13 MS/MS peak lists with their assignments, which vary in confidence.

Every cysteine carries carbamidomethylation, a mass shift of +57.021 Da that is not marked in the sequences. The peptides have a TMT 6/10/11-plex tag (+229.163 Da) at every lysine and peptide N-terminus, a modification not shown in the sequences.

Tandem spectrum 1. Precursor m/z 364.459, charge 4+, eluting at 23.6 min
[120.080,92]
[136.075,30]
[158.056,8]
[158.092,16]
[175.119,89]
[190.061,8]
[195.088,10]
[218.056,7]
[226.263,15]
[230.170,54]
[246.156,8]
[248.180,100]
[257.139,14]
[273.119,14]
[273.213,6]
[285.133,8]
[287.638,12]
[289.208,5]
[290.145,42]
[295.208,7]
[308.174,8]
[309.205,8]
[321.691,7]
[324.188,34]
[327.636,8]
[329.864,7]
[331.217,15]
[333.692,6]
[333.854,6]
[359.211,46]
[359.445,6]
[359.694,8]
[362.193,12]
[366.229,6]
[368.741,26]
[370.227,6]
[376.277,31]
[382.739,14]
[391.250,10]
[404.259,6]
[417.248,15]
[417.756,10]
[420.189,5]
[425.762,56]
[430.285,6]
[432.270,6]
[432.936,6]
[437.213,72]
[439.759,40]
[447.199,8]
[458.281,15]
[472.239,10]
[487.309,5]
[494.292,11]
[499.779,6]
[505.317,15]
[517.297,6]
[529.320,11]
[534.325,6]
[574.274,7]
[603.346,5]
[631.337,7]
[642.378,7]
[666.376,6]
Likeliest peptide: EIGHFHEK
Confidence: very high
Elemental formula: C61[13C]8H105N15[15N]2O17
Fragment ions:
ion	m/z
y1	376.277
y2	505.317
y3	642.378
y3^2	321.691
b1	359.211
b3	529.320
b4	666.376
b4^2	333.692
y2-18	487.309
a1	331.217
internal IGH	308.174
F immonium	120.080
whole tag	230.170

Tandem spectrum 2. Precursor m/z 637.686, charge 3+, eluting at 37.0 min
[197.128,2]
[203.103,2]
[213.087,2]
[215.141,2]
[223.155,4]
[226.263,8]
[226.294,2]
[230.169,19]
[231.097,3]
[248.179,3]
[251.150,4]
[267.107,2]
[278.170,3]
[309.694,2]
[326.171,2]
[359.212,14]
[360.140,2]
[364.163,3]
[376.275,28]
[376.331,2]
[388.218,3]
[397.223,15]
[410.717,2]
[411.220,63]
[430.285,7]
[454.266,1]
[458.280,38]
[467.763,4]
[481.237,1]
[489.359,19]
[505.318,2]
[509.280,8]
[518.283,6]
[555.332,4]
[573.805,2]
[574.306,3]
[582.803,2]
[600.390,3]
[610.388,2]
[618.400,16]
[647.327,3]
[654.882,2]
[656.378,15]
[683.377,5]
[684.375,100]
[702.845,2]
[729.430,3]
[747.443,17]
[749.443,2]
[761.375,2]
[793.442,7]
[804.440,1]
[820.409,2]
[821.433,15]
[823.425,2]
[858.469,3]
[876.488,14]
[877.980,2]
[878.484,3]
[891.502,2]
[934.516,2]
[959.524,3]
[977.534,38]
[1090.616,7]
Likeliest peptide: EVPEHITEEELK
Confidence: very high
Elemental formula: C79[13C]8H141N17[15N]2O28
Fragment ions:
ion	m/z
y1	376.275
y2	489.359
y3	618.400
y4	747.443
y5	876.488
y6	977.534
y7	1090.616
b1	359.212
b2	458.280
b3	555.332
b4	684.375
b5	821.433
b5^2	411.220
b6	934.516
b6^2	467.763
b7^2	518.283
b8^2	582.803
b9^2	647.327
y3-18	600.390
y4-18	729.430
y5-18	858.469
y6-18	959.524
b7-18^2	509.280
b8-18^2	573.805
b10-18^2	702.845
a2	430.285
a4	656.378
a5	793.442
internal VP	197.128
internal TE-28	203.103
internal TE-18	213.087
internal HI-28	223.155
internal TE	231.097
internal HI	251.150
internal EH	267.107
internal VPE	326.171
internal TEE	360.140
internal PEH	364.163
internal EHIT	481.237
whole tag	230.169
b8-18^2 isotope	574.306

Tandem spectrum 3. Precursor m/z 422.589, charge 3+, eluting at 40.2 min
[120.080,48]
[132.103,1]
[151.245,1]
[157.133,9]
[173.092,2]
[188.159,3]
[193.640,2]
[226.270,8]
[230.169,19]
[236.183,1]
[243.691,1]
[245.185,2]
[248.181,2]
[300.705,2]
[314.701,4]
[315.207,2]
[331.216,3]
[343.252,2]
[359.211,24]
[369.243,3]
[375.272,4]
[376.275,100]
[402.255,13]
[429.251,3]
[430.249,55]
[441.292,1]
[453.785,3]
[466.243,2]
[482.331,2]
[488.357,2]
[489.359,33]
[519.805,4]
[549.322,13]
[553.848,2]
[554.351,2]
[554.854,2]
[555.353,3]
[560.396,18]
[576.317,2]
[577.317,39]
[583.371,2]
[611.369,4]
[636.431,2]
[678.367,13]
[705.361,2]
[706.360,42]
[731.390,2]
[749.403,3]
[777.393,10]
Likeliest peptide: EAFEAIK
Confidence: low
Other candidates: EAFEALK [low]
Mass alone cannot separate the I and L versions.
Fragment ions, taking the likeliest candidate:
ion	m/z
y1	376.275
y2	489.359
y2^2	245.185
y3	560.396
b1	359.211
b2	430.249
b3	577.317
b4	706.360
b5	777.393
a1	331.216
a2	402.255
a3	549.322
a4	678.367
a5	749.403
F immonium	120.080
whole tag	230.169

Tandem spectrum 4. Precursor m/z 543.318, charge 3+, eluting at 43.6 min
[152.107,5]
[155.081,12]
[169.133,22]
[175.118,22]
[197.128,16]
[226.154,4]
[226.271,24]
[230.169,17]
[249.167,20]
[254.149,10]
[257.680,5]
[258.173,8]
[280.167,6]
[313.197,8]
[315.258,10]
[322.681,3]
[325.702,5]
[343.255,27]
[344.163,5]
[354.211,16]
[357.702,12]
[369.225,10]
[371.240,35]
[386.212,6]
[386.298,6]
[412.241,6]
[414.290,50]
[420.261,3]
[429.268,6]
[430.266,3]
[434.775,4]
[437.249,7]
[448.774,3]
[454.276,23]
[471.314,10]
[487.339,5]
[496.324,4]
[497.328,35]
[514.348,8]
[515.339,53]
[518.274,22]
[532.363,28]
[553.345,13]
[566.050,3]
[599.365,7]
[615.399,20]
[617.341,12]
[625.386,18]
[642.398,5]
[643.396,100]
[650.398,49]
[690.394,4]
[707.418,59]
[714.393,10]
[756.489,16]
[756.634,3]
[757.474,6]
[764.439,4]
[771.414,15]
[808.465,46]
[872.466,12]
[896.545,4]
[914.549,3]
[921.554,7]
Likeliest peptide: LATQLTGPVM[Oxidation]PVR
Confidence: very high
Elemental formula: C69[13C]4H127N18[15N]O20S
Fragment ions:
ion	m/z
y1	175.118
y3	371.240
y4	518.274
y5	617.341
y6	714.393
y6^2	357.702
y7	771.414
y7^2	386.212
y8	872.466
b1	343.255
b2	414.290
b3	515.339
b4	643.396
b5	756.489
b7	914.549
y3-17	354.211
y4-64	454.276
y5-64	553.345
y6-64	650.398
y6-64^2	325.702
y7-64	707.418
y8-64	808.465
y9-64	921.554
b3-18	497.328
b4-18	625.386
b7-18	896.545
a1	315.258
a2	386.298
a3	487.339
a4	615.399
internal GP	155.081
internal PV-28	169.133
internal PV	197.128
internal GPV	254.149
internal PVM[Oxidation]	344.163
whole tag	230.169

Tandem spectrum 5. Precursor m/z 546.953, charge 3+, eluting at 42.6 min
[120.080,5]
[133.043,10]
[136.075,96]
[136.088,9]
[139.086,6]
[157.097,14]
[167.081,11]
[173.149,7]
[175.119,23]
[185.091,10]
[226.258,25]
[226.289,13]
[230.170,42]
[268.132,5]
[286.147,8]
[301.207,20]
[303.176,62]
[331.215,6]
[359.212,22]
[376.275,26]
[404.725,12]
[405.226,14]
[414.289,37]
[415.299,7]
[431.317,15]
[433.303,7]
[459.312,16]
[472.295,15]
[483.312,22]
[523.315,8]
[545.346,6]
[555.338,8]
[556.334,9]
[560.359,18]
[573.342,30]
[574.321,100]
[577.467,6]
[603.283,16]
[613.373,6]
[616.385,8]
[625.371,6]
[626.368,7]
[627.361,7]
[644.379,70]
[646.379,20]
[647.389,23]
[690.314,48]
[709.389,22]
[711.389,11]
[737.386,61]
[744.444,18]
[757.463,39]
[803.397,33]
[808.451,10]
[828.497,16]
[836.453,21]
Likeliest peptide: ALCYVISGQDQR
Confidence: very high
Elemental formula: C67[13C]4H116N19[15N]O22S
Fragment ions:
ion	m/z
y1	175.119
y2	303.176
y5	603.283
y6	690.314
y7	803.397
b1	301.207
b2	414.289
b3	574.321
b4	737.386
b5	836.453
y2-17	286.147
a4	709.389
C(cam) immonium	133.043
Y immonium	136.075
whole tag	230.170

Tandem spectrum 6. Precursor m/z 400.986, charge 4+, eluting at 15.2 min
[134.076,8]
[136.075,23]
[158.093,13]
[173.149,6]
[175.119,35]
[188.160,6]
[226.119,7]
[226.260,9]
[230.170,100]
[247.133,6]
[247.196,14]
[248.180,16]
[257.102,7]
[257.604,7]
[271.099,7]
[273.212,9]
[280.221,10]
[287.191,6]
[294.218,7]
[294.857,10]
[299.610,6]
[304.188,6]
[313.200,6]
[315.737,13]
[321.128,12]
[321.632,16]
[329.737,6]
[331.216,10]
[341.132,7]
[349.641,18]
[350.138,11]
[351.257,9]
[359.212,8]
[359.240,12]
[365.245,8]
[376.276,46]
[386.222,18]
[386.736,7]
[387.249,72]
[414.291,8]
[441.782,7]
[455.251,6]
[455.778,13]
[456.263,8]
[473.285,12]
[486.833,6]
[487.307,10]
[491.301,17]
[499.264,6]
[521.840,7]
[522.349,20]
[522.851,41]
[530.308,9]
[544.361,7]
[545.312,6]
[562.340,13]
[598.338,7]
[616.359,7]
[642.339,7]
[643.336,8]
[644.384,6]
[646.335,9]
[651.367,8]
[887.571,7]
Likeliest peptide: KADHEADK
Confidence: very high
Elemental formula: C61[13C]12H120N15[15N]3O21
Fragment ions:
ion	m/z
y1	376.276
y2	491.301
y3	562.340
b1^2	294.218
b2^2	329.737
b3^2	387.249
b4^2	455.778
b4^3	304.188
y3-17	545.312
whole tag	230.170

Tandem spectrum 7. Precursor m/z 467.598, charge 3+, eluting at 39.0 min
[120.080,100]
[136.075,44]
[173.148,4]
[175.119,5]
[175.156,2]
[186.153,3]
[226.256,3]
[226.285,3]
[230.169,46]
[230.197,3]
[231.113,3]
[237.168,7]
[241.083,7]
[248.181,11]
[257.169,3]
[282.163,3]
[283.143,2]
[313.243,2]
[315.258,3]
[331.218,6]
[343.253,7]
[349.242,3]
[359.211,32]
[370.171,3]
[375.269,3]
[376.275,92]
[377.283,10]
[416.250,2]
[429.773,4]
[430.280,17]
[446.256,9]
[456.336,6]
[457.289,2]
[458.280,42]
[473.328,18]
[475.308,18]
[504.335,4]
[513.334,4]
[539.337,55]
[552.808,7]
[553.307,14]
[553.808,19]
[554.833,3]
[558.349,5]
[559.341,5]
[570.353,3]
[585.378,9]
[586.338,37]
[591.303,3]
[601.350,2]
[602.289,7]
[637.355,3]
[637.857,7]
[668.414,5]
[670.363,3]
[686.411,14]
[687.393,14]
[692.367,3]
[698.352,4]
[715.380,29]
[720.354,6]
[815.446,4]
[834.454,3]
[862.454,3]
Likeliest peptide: EVQEFYK
Confidence: very high
Elemental formula: C60[13C]8H103N11[15N]2O18
Fragment ions:
ion	m/z
y1	376.275
y2	539.337
y3	686.411
y4	815.446
b1	359.211
b2	458.280
b3	586.338
b4	715.380
b5	862.454
b4-17	698.352
a1	331.218
a2	430.280
a5	834.454
F immonium	120.080
Y immonium	136.075
whole tag	230.169

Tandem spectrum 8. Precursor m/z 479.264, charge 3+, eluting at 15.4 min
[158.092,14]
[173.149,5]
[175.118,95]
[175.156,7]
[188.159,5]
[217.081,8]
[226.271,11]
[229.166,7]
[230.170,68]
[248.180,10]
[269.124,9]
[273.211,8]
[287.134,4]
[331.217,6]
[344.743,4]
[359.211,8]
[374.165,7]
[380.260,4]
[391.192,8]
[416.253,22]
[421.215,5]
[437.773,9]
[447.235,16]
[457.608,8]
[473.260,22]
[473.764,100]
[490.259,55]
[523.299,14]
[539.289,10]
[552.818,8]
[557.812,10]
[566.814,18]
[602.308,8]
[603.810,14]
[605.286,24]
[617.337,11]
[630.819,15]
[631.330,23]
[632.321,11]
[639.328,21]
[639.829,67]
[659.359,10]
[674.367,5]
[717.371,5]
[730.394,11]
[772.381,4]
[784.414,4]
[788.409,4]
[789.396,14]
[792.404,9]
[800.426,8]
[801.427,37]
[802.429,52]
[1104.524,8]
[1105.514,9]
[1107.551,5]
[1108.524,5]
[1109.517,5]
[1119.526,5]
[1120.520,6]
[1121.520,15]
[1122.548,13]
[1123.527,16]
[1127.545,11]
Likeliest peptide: EKDDVSER
Confidence: very high
Elemental formula: C54[13C]8H104N14[15N]2O22
Fragment ions:
ion	m/z
y1	175.118
y3	391.192
y4	490.259
y5	605.286
y7^2	539.289
b1	359.211
b3^2	416.253
b4^2	473.764
b5^2	523.299
b6^2	566.814
b7^2	631.330
y1-17	158.092
y2-17	287.134
y3-17	374.165
b6-18^2	557.812
a1	331.217
precursor-18^3	473.260
internal SE	217.081
whole tag	230.170

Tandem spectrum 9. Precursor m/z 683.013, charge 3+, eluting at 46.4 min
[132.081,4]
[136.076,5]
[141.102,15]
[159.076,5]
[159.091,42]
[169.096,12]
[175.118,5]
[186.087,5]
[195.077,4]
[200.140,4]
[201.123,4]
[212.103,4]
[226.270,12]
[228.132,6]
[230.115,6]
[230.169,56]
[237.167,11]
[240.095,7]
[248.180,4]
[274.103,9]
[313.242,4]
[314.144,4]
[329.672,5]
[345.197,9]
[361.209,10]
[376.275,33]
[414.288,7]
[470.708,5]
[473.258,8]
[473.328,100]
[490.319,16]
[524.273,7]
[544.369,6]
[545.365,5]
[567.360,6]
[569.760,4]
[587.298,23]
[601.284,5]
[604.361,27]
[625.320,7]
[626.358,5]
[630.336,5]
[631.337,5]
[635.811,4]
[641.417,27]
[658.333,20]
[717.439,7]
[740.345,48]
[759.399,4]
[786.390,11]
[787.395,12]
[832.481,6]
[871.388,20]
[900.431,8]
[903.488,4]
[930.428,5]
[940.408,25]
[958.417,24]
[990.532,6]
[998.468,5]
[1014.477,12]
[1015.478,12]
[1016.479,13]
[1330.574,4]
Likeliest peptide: MYTDMSVSADLNNK
Confidence: very high
Elemental formula: C81[13C]8H145N19[15N]2O29S2
Fragment ions:
ion	m/z
y1	376.275
y2	490.319
y3	604.361
y4	717.439
y5	832.481
y7	990.532
b1	361.209
b2	524.273
b3	625.320
b4	740.345
b5	871.388
b6	958.417
b10	1330.574
b6-18	940.408
a6	930.428
internal SAD	274.103
Y immonium	136.076
whole tag	230.169

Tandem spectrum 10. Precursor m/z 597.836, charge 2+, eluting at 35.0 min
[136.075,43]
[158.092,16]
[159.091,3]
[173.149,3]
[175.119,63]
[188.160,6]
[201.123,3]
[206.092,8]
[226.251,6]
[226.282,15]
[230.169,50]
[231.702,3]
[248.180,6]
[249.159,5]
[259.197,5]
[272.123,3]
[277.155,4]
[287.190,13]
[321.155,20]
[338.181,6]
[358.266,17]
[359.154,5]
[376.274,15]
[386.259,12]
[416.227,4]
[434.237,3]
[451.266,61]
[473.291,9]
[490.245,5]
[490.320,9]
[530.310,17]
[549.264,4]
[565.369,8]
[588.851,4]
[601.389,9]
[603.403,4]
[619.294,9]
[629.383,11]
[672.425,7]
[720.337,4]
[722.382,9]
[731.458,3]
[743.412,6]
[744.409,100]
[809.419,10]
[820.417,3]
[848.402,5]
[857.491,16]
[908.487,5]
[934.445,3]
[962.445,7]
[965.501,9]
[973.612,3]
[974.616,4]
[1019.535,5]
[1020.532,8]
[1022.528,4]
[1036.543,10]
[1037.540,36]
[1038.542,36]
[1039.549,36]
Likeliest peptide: GVSGVDLYR
Confidence: very high
Elemental formula: C50[13C]4H88N13[15N]O16
Fragment ions:
ion	m/z
y1	175.119
y2	338.181
y3	451.266
y6	722.382
y7	809.419
y8	908.487
b1	287.190
b2	386.259
b3	473.291
b4	530.310
b5	629.383
b6	744.409
b7	857.491
y1-17	158.092
y2-17	321.155
y3-17	434.237
y4-17	549.264
a1	259.197
a2	358.266
a5	601.389
internal LY-28	249.159
internal GVD	272.123
internal LY	277.155
internal SGVD	359.154
Y immonium	136.075
whole tag	230.169

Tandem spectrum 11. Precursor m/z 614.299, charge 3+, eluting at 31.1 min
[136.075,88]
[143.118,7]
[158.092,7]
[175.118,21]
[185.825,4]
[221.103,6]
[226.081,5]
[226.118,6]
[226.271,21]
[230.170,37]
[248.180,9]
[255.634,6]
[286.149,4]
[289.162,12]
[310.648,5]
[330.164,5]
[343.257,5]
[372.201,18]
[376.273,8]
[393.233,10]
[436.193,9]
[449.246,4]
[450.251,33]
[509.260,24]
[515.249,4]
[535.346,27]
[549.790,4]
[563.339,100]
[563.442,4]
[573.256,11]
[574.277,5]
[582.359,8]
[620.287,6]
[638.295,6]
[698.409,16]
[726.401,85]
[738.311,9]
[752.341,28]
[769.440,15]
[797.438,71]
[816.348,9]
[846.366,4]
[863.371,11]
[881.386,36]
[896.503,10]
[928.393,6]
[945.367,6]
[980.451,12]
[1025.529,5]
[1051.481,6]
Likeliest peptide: YGIYAVENEHM[Oxidation]NR
Confidence: very high
Elemental formula: C77[13C]4H122N21[15N]O25S
Fragment ions:
ion	m/z
y1	175.118
y2	289.162
y3	436.193
y4	573.256
y6	816.348
y7	945.367
b1	393.233
b2	450.251
b3	563.339
b4	726.401
b5	797.438
b6	896.503
y1-17	158.092
y3-64	372.201
y4-64	509.260
y5-64	638.295
y6-64	752.341
y7-64	881.386
y8-64	980.451
a3	535.346
a4	698.409
a5	769.440
Y immonium	136.075
whole tag	230.170

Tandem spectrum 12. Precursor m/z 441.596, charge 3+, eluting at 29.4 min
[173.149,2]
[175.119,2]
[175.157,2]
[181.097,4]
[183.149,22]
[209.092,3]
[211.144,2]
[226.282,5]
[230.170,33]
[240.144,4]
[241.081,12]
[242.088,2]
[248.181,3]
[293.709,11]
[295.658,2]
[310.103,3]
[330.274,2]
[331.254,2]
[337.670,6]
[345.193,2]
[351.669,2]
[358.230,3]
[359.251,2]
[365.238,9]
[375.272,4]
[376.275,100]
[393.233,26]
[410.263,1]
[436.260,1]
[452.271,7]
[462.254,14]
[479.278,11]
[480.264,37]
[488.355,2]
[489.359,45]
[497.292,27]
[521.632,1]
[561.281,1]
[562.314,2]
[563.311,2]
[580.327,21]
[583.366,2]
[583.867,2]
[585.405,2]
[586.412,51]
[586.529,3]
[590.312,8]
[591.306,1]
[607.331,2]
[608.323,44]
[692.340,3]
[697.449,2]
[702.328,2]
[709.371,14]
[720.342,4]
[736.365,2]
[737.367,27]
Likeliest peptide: YSQEPIK
Confidence: very high
Elemental formula: C55[13C]8H101N11[15N]2O17
Fragment ions:
ion	m/z
y1	376.275
y2	489.359
y3	586.412
y3^2	293.709
y4^2	358.230
b1	393.233
b2	480.264
b3	608.323
b4	737.367
y1-17	359.251
y4-18	697.449
b2-18	462.254
b3-18	590.312
b4-17	720.342
a1	365.238
a2	452.271
a3	580.327
a4	709.371
internal PI-28	183.149
internal PI	211.144
whole tag	230.170

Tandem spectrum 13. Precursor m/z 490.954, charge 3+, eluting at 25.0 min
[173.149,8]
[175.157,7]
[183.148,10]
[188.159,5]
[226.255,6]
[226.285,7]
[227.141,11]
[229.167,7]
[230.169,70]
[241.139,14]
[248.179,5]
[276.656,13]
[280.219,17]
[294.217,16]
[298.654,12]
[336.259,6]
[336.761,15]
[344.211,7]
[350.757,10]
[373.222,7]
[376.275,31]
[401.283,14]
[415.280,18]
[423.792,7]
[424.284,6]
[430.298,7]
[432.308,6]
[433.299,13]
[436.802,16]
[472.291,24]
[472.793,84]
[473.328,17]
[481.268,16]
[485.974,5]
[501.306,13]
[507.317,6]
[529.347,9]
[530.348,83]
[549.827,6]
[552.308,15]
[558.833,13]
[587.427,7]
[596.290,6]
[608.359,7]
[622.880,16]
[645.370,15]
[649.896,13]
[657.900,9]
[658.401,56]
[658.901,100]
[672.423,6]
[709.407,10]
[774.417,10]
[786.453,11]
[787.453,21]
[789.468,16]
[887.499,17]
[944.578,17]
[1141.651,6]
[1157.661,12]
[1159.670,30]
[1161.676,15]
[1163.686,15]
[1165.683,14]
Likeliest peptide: NHAPITTMK
Confidence: high
Elemental formula: C59[13C]8H113N15[15N]2O17S
Fragment ions:
ion	m/z
y1	376.275
y2	507.317
y3	608.359
y4	709.407
b1	344.211
b2	481.268
b2^2	241.139
b3	552.308
b3^2	276.656
whole tag	230.169

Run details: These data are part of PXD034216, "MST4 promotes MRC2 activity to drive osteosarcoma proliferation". The sample material stems from Homo sapiens. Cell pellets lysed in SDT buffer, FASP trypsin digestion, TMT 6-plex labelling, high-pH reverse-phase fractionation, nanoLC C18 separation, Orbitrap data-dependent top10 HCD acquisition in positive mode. The proteins were cleaved with trypsin. Mass spectrometer: Orbitrap Fusion. Fragmentation method: HCD.